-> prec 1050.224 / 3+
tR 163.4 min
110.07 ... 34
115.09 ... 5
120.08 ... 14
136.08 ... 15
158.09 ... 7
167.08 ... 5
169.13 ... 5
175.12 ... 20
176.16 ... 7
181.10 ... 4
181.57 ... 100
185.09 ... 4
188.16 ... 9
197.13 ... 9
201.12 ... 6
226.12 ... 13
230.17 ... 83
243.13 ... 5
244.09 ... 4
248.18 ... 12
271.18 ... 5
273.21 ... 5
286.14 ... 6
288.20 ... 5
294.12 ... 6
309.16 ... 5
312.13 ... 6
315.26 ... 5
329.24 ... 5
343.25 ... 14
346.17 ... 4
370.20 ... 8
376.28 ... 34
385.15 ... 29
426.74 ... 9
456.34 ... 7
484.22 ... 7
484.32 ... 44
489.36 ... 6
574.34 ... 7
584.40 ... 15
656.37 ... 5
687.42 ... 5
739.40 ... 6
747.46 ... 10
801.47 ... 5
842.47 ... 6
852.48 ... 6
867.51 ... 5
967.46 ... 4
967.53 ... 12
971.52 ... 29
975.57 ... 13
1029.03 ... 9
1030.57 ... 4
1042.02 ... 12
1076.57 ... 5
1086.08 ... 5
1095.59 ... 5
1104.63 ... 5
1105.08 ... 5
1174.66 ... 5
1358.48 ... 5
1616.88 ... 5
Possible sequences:
#1 (tmt)-LLQYLDQAVAQDPQTLEQNIM(ox)DK(tmt) 0.90
Calculated monoisotopic mass: 3147.6528 Da
Explained intensity: 28%
Bond coverage: 7 of 22
Neutral mass: 3147.650 Da
Stretches of unproven order: L5-D6, Q7-A8, V9-D22
Ions assigned:
* 136.08 = immonium Y
* 230.17 = tag ion
* 315.26 = a1
* 343.25 = b1
* 376.28 = y1
* 456.34 = b2
* 574.34 = y3-CH4SO
* 584.40 = b3
* 687.42 = y4-CH4SO
* 747.46 = b4
* 801.47 = y5-CH4SO
* 975.57 = b6
* 1174.66 = b8

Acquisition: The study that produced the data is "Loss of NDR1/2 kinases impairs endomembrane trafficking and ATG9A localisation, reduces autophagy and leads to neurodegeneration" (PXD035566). The sample material stems from Mus musculus. Experimental condition: strain: C57BL/6J background; material: hippocampus; time: postnatal day 20; extract: total proteome (phospho-enrichment flow-through), high-pH reversed-phase fraction; tmt mix: 5 control and 5 Ndr1/2 double knockout hippocampi; fraction: high-pH fraction 4. Digestion protease: trypsin. Instrument = Orbitrap Eclipse; fragmentation = HCD.